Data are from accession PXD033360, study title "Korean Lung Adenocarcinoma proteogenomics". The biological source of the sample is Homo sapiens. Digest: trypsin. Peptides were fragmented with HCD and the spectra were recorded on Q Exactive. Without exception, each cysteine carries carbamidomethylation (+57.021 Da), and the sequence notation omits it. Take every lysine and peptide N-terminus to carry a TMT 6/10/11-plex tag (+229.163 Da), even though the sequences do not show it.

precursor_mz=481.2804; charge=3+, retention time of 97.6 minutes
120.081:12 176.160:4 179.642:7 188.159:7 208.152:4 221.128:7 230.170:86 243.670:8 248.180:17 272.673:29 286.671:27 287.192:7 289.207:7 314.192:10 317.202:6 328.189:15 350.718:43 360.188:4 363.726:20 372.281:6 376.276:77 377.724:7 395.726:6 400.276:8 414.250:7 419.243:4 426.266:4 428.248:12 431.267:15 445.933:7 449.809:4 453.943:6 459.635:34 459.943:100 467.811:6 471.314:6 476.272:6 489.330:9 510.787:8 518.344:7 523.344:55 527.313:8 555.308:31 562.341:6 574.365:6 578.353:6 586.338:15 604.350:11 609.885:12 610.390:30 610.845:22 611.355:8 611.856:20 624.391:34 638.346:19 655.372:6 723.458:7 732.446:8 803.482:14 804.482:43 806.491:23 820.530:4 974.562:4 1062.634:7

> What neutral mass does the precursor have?
1440.819 Da, the result of (m/z minus 1.00728) times 3.

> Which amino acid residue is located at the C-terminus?
Lysine, i.e. K.

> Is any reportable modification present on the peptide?
Yes, the peptide has oxidation on M4.

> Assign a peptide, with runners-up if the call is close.
#1 RGEM(+15.99)VTFK	0.98

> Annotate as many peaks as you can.
precursor-CH4SO+++ 459.943, tag ion 230.170, y1 376.276, y2 523.344, y3 624.391, b3-NH3 555.308, b3++ 286.671, y5-CH4SO 806.491, Imm-F 120.081, y4 723.458, b4-CH4SO 655.372, b2-NH3 426.266, b4++ 360.188

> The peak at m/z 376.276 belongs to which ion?
Peak m/z 376.276 -> y1: the last residue (K), charge 1+.